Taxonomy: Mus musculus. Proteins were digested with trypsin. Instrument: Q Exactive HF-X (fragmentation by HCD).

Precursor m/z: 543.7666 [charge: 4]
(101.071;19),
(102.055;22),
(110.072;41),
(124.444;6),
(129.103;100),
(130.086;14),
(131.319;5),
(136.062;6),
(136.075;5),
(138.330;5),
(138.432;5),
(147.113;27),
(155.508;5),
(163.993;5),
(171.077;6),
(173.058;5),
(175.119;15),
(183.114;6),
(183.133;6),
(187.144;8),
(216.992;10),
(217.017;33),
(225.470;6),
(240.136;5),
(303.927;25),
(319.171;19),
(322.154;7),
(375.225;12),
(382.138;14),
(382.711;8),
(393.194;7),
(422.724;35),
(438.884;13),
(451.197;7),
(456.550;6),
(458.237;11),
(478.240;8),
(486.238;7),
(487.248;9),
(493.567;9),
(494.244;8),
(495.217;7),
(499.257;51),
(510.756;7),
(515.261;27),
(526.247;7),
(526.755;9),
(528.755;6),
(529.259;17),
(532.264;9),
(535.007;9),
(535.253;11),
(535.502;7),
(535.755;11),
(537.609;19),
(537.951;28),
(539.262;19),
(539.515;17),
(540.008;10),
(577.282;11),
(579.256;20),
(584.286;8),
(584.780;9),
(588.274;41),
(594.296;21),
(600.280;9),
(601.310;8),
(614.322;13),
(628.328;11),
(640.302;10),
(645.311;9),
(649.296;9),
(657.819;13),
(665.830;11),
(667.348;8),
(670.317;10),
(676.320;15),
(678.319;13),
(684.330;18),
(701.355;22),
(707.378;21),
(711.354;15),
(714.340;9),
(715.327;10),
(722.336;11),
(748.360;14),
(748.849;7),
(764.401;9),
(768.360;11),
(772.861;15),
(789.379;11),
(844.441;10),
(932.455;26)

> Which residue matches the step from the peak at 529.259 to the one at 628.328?
Spacing 99.069 -> valine (V), residue mass 99.068.

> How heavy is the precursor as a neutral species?
It comes to 2171.037 Da, via (m/z − 1.00728) × 4.

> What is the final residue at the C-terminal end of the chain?
K, that is, lysine.

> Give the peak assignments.
y1+ (147.11), y3+ (375.23), y5+ (577.28), y6+ (714.34), y11++ (657.82), y11+++ (438.88), y12++ (722.34), y13++ (772.86), y17+++ (667.35), b2+ (173.06), b5+ (529.26), b6+ (628.33), b11++ (601.31), b12++ (665.83), y1-H2O+ (129.10), y1-NH3+ (130.09), y11-NH3++ (649.30), b7-H2O+ (711.35), b10-NH3++ (528.76), b14-H2O++ (789.38), precursor-H2O++++ (539.26), precursor-NH3++++ (539.52), Imm-Q (101.07), Imm-E (102.06), Imm-H (110.07)

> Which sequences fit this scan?
DGEKVVTESQKEQHSDLDK 99%
Looks chimeric with: DEHLQQYR, charge 2, m/z 544.76; its peaks: y1+ (175.12), b3+ (382.14), b4+ (495.22), y4+ (594.30), y6+ (844.44)